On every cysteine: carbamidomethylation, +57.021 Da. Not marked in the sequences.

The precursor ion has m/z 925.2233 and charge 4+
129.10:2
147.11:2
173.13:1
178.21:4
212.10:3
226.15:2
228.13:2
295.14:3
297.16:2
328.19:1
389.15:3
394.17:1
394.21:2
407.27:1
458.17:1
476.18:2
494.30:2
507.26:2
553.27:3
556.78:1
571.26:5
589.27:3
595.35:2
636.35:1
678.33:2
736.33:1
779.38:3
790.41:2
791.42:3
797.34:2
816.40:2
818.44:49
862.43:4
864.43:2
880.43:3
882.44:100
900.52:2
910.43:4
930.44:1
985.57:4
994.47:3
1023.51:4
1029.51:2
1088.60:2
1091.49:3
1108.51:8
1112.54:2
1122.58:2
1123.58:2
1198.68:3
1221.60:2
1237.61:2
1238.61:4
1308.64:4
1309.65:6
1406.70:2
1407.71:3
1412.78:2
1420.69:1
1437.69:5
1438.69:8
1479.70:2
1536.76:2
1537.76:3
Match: no peptide assigned
Measured neutral mass: 3696.864 Da

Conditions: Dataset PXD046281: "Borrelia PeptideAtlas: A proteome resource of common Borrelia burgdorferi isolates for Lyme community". Sample organism: Borreliella burgdorferi. Sample details: run type: fraction series; strain: B31-5A4; extract: total proteome, high pH reversed-phase fractionation; fraction: fraction 9.